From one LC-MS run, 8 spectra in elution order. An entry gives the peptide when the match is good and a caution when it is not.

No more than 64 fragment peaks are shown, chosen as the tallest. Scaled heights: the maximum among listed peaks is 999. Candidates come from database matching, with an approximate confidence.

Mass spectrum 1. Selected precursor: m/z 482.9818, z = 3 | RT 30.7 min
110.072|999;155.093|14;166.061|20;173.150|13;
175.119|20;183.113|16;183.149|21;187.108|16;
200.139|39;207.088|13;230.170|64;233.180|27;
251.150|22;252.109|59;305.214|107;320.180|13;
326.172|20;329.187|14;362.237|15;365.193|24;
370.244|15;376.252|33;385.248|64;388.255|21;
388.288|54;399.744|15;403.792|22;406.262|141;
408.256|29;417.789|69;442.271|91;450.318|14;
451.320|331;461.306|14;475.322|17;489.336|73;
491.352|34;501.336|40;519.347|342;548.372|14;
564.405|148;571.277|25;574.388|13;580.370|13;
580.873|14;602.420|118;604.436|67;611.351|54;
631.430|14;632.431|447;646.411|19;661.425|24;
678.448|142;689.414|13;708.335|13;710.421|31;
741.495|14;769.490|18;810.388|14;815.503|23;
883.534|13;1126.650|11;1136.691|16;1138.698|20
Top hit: (+304.21)-TLLHNIK(+304.21)
ID confidence: 0.99
Molecular formula: C54[13C]14H117N13[15N]4O16
What each peak is:
110.072|999 = immonium H;155.093|14 = ?;166.061|20 = ?;173.150|13 = ?;
175.119|20 = ?;183.113|16 = ?;183.149|21 = ?;187.108|16 = ?;
200.139|39 = ?;207.088|13 = ?;230.170|64 = ?;233.180|27 = ?;
251.150|22 = internal-LH;252.109|59 = internal-HN;305.214|107 = whole tag;320.180|13 = ?;
326.172|20 = ?;329.187|14 = ?;362.237|15 = ?;365.193|24 = internal-LHN;
370.244|15 = ?;376.252|33 = ?;385.248|64 = b4^2+;388.255|21 = ?;
388.288|54 = ?;399.744|15 = y4-NH3^2+;403.792|22 = ?;406.262|141 = b1;
408.256|29 = y4^2+;417.789|69 = ?;442.271|91 = b5^2+;450.318|14 = ?;
451.320|331 = y1;461.306|14 = ?;475.322|17 = ?;489.336|73 = ?;
491.352|34 = a2;501.336|40 = b2-H2O;519.347|342 = b2;548.372|14 = ?;
564.405|148 = y2;571.277|25 = ?;574.388|13 = ?;580.370|13 = ?;
580.873|14 = ?;602.420|118 = ?;604.436|67 = a3;611.351|54 = ?;
631.430|14 = ?;632.431|447 = b3;646.411|19 = ?;661.425|24 = y3-NH3;
678.448|142 = y3;689.414|13 = ?;708.335|13 = ?;710.421|31 = ?;
741.495|14 = a4;769.490|18 = b4;810.388|14 = ?;815.503|23 = y4;
883.534|13 = b5;1126.650|11 = ?;1136.691|16 = ?;1138.698|20 = ?

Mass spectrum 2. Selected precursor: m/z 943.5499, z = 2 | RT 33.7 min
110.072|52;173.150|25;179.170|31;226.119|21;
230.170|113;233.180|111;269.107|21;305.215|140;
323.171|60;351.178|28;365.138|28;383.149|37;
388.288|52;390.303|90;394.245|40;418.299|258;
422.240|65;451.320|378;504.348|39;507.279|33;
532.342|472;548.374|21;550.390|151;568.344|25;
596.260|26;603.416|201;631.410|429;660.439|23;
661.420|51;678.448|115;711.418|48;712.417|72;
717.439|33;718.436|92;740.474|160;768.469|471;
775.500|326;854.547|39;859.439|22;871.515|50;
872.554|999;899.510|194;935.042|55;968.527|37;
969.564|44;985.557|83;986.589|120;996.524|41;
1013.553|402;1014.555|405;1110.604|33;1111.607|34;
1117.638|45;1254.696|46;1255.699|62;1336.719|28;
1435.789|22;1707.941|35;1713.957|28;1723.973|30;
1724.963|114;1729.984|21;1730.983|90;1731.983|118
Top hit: (+304.21)-LNVHMNPPQVK(+304.21) picked at isotope +1
ID confidence: 0.90
Molecular formula: C72[13C]14H143N19[15N]4O21S
What each peak is:
110.072|52 = immonium H;173.150|25 = ?;179.170|31 = ?;226.119|21 = internal-PQ;
230.170|113 = ?;233.180|111 = ?;269.107|21 = internal-HM;305.215|140 = whole tag;
323.171|60 = internal-PPQ;351.178|28 = internal-NVH;365.138|28 = ?;383.149|37 = internal-HMN;
388.288|52 = ?;390.303|90 = a1;394.245|40 = ?;418.299|258 = b1;
422.240|65 = internal-PPQV;451.320|378 = y1;504.348|39 = a2;507.279|33 = b6^2+;
532.342|472 = b2;548.374|21 = ?;550.390|151 = y2;568.344|25 = ?;
596.260|26 = ?;603.416|201 = a3;631.410|429 = b3;660.439|23 = y3-H2O;
661.420|51 = y3-NH3;678.448|115 = y3;711.418|48 = ?;712.417|72 = ?;
717.439|33 = ?;718.436|92 = ?;740.474|160 = a4;768.469|471 = b4;
775.500|326 = y4;854.547|39 = ?;859.439|22 = ?;871.515|50 = a5;
872.554|999 = y5;899.510|194 = b5;935.042|55 = ?;968.527|37 = ?;
969.564|44 = y6-NH3;985.557|83 = a6;986.589|120 = y6;996.524|41 = b6-NH3;
1013.553|402 = b6;1014.555|405 = b6 isotope;1110.604|33 = b7;1111.607|34 = b7 isotope;
1117.638|45 = y7;1254.696|46 = y8;1255.699|62 = y8 isotope;1336.719|28 = ?;
1435.789|22 = ?;1707.941|35 = ?;1713.957|28 = ?;1723.973|30 = ?;
1724.963|114 = ?;1729.984|21 = ?;1730.983|90 = ?;1731.983|118 = ?

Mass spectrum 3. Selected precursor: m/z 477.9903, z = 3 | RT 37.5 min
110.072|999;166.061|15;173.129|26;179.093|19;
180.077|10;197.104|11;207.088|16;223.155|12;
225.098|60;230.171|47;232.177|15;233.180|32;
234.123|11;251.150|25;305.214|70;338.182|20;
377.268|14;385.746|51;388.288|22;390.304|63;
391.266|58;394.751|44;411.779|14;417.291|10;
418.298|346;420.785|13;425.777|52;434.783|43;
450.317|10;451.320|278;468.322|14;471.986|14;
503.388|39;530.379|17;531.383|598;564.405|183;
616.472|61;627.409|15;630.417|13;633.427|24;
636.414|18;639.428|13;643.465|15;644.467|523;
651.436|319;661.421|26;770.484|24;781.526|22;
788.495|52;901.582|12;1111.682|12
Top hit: (+304.21)-LLLHSLK(+304.21)
ID confidence: 0.50
Alternative assignments: (+304.21)-IIIHSLK(+304.21), 0.50
Mass alone cannot separate the I and L versions.
What each peak is for the first candidate:
110.072|999 = immonium H;166.061|15 = ?;173.129|26 = ?;179.093|19 = ?;
180.077|10 = ?;197.104|11 = internal-HS-CO;207.088|16 = internal-HS-H2O;223.155|12 = internal-LH-CO;
225.098|60 = internal-HS;230.171|47 = ?;232.177|15 = ?;233.180|32 = ?;
234.123|11 = ?;251.150|25 = internal-LH;305.214|70 = whole tag;338.182|20 = internal-LHS;
377.268|14 = ?;385.746|51 = y4-H2O^2+;388.288|22 = ?;390.304|63 = a1;
391.266|58 = b4^2+;394.751|44 = y4^2+;411.779|14 = ?;417.291|10 = ?;
418.298|346 = b1;420.785|13 = ?;425.777|52 = b5-H2O^2+;434.783|43 = b5^2+;
450.317|10 = ?;451.320|278 = y1;468.322|14 = ?;471.986|14 = precursor-H2O^3+;
503.388|39 = a2;530.379|17 = ?;531.383|598 = b2;564.405|183 = y2;
616.472|61 = a3;627.409|15 = ?;630.417|13 = ?;633.427|24 = y3-H2O;
636.414|18 = ?;639.428|13 = ?;643.465|15 = ?;644.467|523 = b3;
651.436|319 = y3;661.421|26 = ?;770.484|24 = y4-H2O;781.526|22 = b4;
788.495|52 = y4;901.582|12 = y5;1111.682|12 = ?

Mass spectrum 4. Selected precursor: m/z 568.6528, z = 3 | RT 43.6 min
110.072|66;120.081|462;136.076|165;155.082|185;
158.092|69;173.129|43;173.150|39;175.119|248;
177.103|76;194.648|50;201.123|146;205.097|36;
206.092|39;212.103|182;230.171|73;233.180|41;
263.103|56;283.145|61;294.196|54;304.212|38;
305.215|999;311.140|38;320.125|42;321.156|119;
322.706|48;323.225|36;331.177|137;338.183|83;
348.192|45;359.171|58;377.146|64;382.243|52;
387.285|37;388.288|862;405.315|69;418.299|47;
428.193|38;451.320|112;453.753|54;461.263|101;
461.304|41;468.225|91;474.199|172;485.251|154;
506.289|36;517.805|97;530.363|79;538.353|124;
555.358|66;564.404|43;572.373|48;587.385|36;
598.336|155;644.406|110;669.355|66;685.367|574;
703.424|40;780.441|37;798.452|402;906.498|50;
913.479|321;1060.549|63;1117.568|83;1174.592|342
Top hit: K(+304.21)PGGFDISLFYR
ID confidence: 0.65
Alternative assignments: (+304.21)-KPGGFDISLFYR, 0.35
The doubt is over which residue is modified.
What each peak is for the first candidate:
110.072|66 = ?;120.081|462 = immonium F;136.076|165 = immonium Y;155.082|185 = internal-PG;
158.092|69 = y1-NH3;173.129|43 = internal-IS-CO;173.150|39 = ?;175.119|248 = y1;
177.103|76 = internal-GF-CO;194.648|50 = ?;201.123|146 = internal-IS;205.097|36 = internal-GF;
206.092|39 = ?;212.103|182 = internal-PGG;230.171|73 = ?;233.180|41 = ?;
263.103|56 = internal-FD;283.145|61 = internal-FY-CO;294.196|54 = b3^2+;304.212|38 = ?;
305.215|999 = whole tag;311.140|38 = internal-FY;320.125|42 = internal-GFD;321.156|119 = y2-NH3;
322.706|48 = b4^2+;323.225|36 = ?;331.177|137 = ?;338.183|83 = y2;
348.192|45 = internal-SLF;359.171|58 = internal-PGGF;377.146|64 = internal-GGFD;382.243|52 = ?;
387.285|37 = ?;388.288|862 = ?;405.315|69 = a1;418.299|47 = ?;
428.193|38 = ?;451.320|112 = ?;453.753|54 = b6^2+;461.263|101 = ?;
461.304|41 = ?;468.225|91 = y3-NH3;474.199|172 = internal-PGGFD;485.251|154 = y3;
506.289|36 = ?;517.805|97 = ?;530.363|79 = b2;538.353|124 = ?;
555.358|66 = ?;564.404|43 = ?;572.373|48 = ?;587.385|36 = b3;
598.336|155 = y4;644.406|110 = b4;669.355|66 = ?;685.367|574 = y5;
703.424|40 = ?;780.441|37 = y6-H2O;798.452|402 = y6;906.498|50 = b6;
913.479|321 = y7;1060.549|63 = y8;1117.568|83 = y9;1174.592|342 = y10

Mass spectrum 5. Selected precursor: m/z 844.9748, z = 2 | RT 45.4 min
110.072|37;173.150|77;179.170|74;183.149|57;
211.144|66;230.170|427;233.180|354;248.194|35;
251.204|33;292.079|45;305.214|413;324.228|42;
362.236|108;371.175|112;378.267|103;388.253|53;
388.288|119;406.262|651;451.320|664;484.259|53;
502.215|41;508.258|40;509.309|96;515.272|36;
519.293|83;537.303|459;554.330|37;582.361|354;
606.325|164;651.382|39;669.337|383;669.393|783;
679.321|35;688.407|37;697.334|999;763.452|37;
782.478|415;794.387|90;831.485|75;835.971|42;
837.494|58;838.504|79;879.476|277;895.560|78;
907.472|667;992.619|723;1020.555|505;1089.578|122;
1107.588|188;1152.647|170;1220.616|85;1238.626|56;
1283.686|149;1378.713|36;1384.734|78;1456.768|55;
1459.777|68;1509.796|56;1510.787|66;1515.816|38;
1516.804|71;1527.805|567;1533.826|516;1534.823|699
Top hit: (+304.21)-TMC(+57.02)PLLSMK(+304.21)
ID confidence: 0.99
Molecular formula: C61[13C]14H131N13[15N]4O19S3
What each peak is:
110.072|37 = ?;173.150|77 = ?;179.170|74 = ?;183.149|57 = internal-PL-CO;
211.144|66 = internal-PL;230.170|427 = ?;233.180|354 = ?;248.194|35 = ?;
251.204|33 = ?;292.079|45 = internal-MC(+57.02);305.214|413 = whole tag;324.228|42 = internal-PLL;
362.236|108 = ?;371.175|112 = internal-C(+57.02)PL;378.267|103 = a1;388.253|53 = ?;
388.288|119 = ?;406.262|651 = b1;451.320|664 = y1;484.259|53 = internal-C(+57.02)PLL;
502.215|41 = internal-MC(+57.02)PL;508.258|40 = ?;509.309|96 = a2;515.272|36 = ?;
519.293|83 = b2-H2O;537.303|459 = b2;554.330|37 = ?;582.361|354 = y2;
606.325|164 = ?;651.382|39 = y3-H2O;669.337|383 = a3;669.393|783 = y3;
679.321|35 = b3-H2O;688.407|37 = ?;697.334|999 = b3;763.452|37 = ?;
782.478|415 = y4;794.387|90 = b4;831.485|75 = ?;835.971|42 = precursor-H2O^2+;
837.494|58 = ?;838.504|79 = ?;879.476|277 = a5;895.560|78 = y5;
907.472|667 = b5;992.619|723 = y6;1020.555|505 = b6;1089.578|122 = b7-H2O;
1107.588|188 = b7;1152.647|170 = y7;1220.616|85 = b8-H2O;1238.626|56 = b8;
1283.686|149 = y8;1378.713|36 = ?;1384.734|78 = ?;1456.768|55 = ?;
1459.777|68 = ?;1509.796|56 = ?;1510.787|66 = ?;1515.816|38 = ?;
1516.804|71 = ?;1527.805|567 = ?;1533.826|516 = ?;1534.823|699 = ?

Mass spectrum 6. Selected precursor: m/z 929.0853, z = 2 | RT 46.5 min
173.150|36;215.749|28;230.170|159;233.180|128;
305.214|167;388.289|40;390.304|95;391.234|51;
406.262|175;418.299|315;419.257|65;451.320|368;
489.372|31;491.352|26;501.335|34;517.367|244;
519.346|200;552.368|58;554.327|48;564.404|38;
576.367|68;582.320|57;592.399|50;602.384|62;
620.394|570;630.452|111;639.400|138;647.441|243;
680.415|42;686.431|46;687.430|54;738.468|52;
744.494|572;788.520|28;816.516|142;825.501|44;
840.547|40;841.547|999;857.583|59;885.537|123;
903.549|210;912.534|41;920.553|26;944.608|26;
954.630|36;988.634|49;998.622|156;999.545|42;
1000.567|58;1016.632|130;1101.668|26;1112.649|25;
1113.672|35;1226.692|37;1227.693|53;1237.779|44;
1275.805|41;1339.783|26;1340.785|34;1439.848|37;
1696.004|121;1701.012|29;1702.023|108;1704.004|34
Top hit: (+304.21)-TLTPVSLPPPVK(+304.21)
ID confidence: 0.99
Molecular formula: C75[13C]14H151N15[15N]4O22
What each peak is:
173.150|36 = ?;215.749|28 = ?;230.170|159 = ?;233.180|128 = ?;
305.214|167 = whole tag;388.289|40 = ?;390.304|95 = ?;391.234|51 = internal-PPPV;
406.262|175 = b1;418.299|315 = ?;419.257|65 = ?;451.320|368 = y1;
489.372|31 = ?;491.352|26 = a2;501.335|34 = b2-H2O;517.367|244 = ?;
519.346|200 = b2;552.368|58 = ?;554.327|48 = ?;564.404|38 = ?;
576.367|68 = ?;582.320|57 = ?;592.399|50 = a3;602.384|62 = b3-H2O;
620.394|570 = b3;630.452|111 = ?;639.400|138 = ?;647.441|243 = y3;
680.415|42 = ?;686.431|46 = ?;687.430|54 = ?;738.468|52 = ?;
744.494|572 = y4;788.520|28 = a5;816.516|142 = b5;825.501|44 = ?;
840.547|40 = ?;841.547|999 = y5;857.583|59 = ?;885.537|123 = b6-H2O;
903.549|210 = b6;912.534|41 = ?;920.553|26 = ?;944.608|26 = ?;
954.630|36 = y6;988.634|49 = a7;998.622|156 = b7-H2O;999.545|42 = ?;
1000.567|58 = ?;1016.632|130 = b7;1101.668|26 = ?;1112.649|25 = ?;
1113.672|35 = ?;1226.692|37 = ?;1227.693|53 = ?;1237.779|44 = y9;
1275.805|41 = ?;1339.783|26 = ?;1340.785|34 = ?;1439.848|37 = ?;
1696.004|121 = ?;1701.012|29 = ?;1702.023|108 = ?;1704.004|34 = ?

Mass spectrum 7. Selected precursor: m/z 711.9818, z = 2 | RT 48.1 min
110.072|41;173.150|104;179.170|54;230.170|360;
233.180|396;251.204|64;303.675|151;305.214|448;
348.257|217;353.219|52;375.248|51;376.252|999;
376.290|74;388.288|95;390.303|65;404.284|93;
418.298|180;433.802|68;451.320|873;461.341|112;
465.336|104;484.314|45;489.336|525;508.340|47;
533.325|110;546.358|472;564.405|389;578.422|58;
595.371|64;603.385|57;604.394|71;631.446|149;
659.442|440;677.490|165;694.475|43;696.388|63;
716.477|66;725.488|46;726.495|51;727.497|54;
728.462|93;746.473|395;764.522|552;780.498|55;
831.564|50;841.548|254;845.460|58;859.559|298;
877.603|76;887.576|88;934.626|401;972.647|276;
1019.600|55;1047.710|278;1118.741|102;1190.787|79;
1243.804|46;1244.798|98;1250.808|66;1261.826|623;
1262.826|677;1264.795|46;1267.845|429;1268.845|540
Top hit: (+304.21)-AIGISLLK(+304.21)
ID confidence: 0.99
Molecular formula: C54[13C]14H121N11[15N]4O16
What each peak is:
110.072|41 = ?;173.150|104 = ?;179.170|54 = ?;230.170|360 = ?;
233.180|396 = ?;251.204|64 = ?;303.675|151 = ?;305.214|448 = whole tag;
348.257|217 = a1;353.219|52 = ?;375.248|51 = ?;376.252|999 = b1;
376.290|74 = ?;388.288|95 = ?;390.303|65 = ?;404.284|93 = ?;
418.298|180 = ?;433.802|68 = ?;451.320|873 = y1;461.341|112 = a2;
465.336|104 = ?;484.314|45 = ?;489.336|525 = b2;508.340|47 = ?;
533.325|110 = ?;546.358|472 = b3;564.405|389 = y2;578.422|58 = ?;
595.371|64 = ?;603.385|57 = ?;604.394|71 = ?;631.446|149 = a4;
659.442|440 = b4;677.490|165 = y3;694.475|43 = ?;696.388|63 = ?;
716.477|66 = ?;725.488|46 = ?;726.495|51 = ?;727.497|54 = ?;
728.462|93 = b5-H2O;746.473|395 = b5;764.522|552 = y4;780.498|55 = ?;
831.564|50 = a6;841.548|254 = b6-H2O;845.460|58 = ?;859.559|298 = b6;
877.603|76 = y5;887.576|88 = ?;934.626|401 = y6;972.647|276 = b7;
1019.600|55 = ?;1047.710|278 = y7;1118.741|102 = ?;1190.787|79 = ?;
1243.804|46 = ?;1244.798|98 = ?;1250.808|66 = ?;1261.826|623 = ?;
1262.826|677 = ?;1264.795|46 = ?;1267.845|429 = ?;1268.845|540 = ?

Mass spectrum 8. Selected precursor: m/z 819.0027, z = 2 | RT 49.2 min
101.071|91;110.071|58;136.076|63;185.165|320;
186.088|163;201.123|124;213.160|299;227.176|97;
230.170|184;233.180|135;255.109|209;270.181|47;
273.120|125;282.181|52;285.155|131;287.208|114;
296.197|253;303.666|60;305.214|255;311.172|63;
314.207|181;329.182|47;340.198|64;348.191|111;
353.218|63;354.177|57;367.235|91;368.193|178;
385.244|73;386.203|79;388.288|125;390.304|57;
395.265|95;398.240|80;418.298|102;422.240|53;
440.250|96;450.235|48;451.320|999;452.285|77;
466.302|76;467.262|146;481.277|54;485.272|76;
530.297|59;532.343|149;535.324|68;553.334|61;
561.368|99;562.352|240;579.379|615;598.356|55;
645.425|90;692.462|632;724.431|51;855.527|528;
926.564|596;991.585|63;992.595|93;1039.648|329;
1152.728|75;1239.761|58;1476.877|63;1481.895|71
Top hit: LVGQSIIAYLQK(+304.21)
ID confidence: 0.99
Molecular formula: C70[13C]7H130N16[15N]2O20
What each peak is:
101.071|91 = immonium Q;110.071|58 = ?;136.076|63 = immonium Y;185.165|320 = a2;
186.088|163 = internal-GQ;201.123|124 = internal-SI;213.160|299 = b2;227.176|97 = internal-II;
230.170|184 = ?;233.180|135 = ?;255.109|209 = internal-GQS-H2O;270.181|47 = b3;
273.120|125 = internal-GQS;282.181|52 = ?;285.155|131 = internal-VGQ;287.208|114 = ?;
296.197|253 = internal-SII-H2O;303.666|60 = ?;305.214|255 = whole tag;311.172|63 = internal-QSI-H2O;
314.207|181 = internal-SII;329.182|47 = internal-QSI;340.198|64 = ?;348.191|111 = internal-IAY;
353.218|63 = ?;354.177|57 = ?;367.235|91 = ?;368.193|178 = ?;
385.244|73 = internal-SIIA;386.203|79 = internal-GQSI;388.288|125 = ?;390.304|57 = ?;
395.265|95 = ?;398.240|80 = b4;418.298|102 = ?;422.240|53 = ?;
440.250|96 = ?;450.235|48 = ?;451.320|999 = y1;452.285|77 = ?;
466.302|76 = ?;467.262|146 = b5-H2O;481.277|54 = ?;485.272|76 = b5;
530.297|59 = ?;532.343|149 = ?;535.324|68 = ?;553.334|61 = ?;
561.368|99 = y2-H2O;562.352|240 = y2-NH3;579.379|615 = y2;598.356|55 = b6;
645.425|90 = ?;692.462|632 = y3;724.431|51 = ?;855.527|528 = y4;
926.564|596 = y5;991.585|63 = ?;992.595|93 = ?;1039.648|329 = y6;
1152.728|75 = y7;1239.761|58 = y8;1476.877|63 = ?;1481.895|71 = ?

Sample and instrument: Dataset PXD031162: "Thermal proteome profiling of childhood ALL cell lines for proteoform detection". This one is from Homo sapiens. Cells heated 3 min at 8 temperatures (41–63 °C), freeze-thaw lysis, soluble fraction digested with Lys-C/trypsin, TMTpro 16-plex labeled (two cell lines per set), HiRIEF fractionation (pI 3-10), nanoLC C18 on Q Exactive HF, DDA top5 HCD. The sample: material: cells; health: childhood B cell precursor acute lymphoblastic leukemia; extract: soluble protein after heat treatment; fraction: 56. enzyme=trypsin. For these measurements the instrument was Q Exactive HF and fragmentation was done by HCD.